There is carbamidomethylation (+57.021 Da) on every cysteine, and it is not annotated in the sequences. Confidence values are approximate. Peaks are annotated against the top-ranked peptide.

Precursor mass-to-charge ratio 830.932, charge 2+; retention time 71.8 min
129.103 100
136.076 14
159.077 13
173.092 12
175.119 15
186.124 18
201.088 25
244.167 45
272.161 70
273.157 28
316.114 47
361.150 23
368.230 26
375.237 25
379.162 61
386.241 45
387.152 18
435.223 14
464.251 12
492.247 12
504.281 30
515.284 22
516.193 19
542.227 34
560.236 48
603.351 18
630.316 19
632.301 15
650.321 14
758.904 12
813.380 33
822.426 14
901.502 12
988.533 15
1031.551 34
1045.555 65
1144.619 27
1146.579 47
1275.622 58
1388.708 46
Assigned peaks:
y1: 175.119
int(GK): 186.124
b3: 273.157
b4-H2O: 368.230
y3: 375.237
b4: 386.241
y8-NH3^2: 464.251
y4: 504.281
b5: 515.284
y5: 603.351
b6: 630.316
y13^2: 758.904
b8-H2O: 813.380
precursor-NH3^2: 822.426
y9: 1031.551
y10: 1146.579
y11: 1275.622
y12: 1388.708
Best hit: SGKLEDSNNLVESLR
Match probability: 99%
Monoisotopic mass: 1659.8428 Da
Share of listed intensity explained: 42%
Cleavages seen: 9 of 14
Protein: Myosin motor domain-containing protein (NEMVEDRAFT_v1g60683, A7RUF8)
Species: Nematostella vectensis
Measured neutral mass: 1659.849 Da
Stretches of unproven order: S1-G2, S7-L10, S13-L14

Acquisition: Organism: Nematostella vectensis. Sample details: material: whole polyps (3 females pooled); strain: North Carolina population; treatment: control (20 °C, normal conditions). Proteins were digested with trypsin. Instrument: Q Exactive (fragmentation by HCD).